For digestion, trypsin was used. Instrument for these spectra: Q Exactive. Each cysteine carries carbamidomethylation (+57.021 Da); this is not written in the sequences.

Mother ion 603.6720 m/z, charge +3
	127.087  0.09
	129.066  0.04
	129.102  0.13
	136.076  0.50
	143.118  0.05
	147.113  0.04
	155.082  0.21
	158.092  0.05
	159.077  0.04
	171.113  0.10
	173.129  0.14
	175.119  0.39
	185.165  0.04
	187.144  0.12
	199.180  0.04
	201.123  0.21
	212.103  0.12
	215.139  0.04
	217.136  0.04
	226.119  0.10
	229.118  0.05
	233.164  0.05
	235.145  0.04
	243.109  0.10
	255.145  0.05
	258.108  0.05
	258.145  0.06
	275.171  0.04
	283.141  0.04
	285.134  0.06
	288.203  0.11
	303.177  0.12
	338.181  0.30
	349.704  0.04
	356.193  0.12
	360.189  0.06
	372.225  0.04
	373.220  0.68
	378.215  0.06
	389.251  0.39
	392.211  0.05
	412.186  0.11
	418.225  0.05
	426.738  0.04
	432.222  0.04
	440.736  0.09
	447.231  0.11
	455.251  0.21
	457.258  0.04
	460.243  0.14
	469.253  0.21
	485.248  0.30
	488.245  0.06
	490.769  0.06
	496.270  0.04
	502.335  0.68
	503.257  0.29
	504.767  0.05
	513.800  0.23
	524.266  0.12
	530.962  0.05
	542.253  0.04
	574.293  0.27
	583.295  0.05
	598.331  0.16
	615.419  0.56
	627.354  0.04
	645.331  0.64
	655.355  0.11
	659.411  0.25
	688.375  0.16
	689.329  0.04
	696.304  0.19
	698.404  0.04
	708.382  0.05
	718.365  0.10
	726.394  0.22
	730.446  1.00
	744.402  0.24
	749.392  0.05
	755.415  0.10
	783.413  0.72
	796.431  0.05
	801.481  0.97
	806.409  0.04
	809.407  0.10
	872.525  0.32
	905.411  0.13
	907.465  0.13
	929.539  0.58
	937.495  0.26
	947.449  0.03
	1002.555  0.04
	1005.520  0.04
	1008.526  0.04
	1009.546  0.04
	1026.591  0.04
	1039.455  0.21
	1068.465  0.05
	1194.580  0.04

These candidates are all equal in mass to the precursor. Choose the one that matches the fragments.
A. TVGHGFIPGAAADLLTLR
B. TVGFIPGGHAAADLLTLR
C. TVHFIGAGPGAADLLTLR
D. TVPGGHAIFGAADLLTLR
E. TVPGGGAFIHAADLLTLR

Answer: C
Matched b and y ions: 15 for A, 15 for B, 25 for C, 16 for D and 14 for E.

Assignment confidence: 99%
Fragment matches:
* 127.087 = int(GP-CO)
* 129.066 = int(GA)
* 143.118 = int(IG-CO)
* 155.082 = int(GP)
* 158.092 = y1-NH3
* 171.113 = int(IG)
* 173.129 = a2
* 175.119 = y1
* 187.144 = int(LT-CO)
* 201.123 = b2
* 212.103 = int(GPG)
* 215.139 = int(LT)
* 226.119 = int(AGP)
* 229.118 = int(DL)
* 258.108 = int(AAD)
* 283.141 = int(GAGP)
* 285.134 = int(HF)
* 288.203 = y2
* 338.181 = b3
* 372.225 = y3-NH3
* 389.251 = y3
* 392.211 = b8++
* 440.736 = b9++
* 457.258 = a4
* 460.243 = b10-H2O++
* 469.253 = b10++
* 485.248 = b4
* 502.335 = y4
* 504.767 = b11++
* 513.800 = y10++
* 598.331 = b5
* 615.419 = y5
* 645.331 = b14-H2O++
* 655.355 = b6
* 708.382 = b7-H2O
* 726.394 = b7
* 730.446 = y6
* 755.415 = a8
* 783.413 = b8
* 796.431 = y16-NH3++
* 801.481 = y7
* 872.525 = y8
* 929.539 = y9
* 937.495 = b10
* 1008.526 = b11
* 1026.591 = y10
* 1194.580 = b13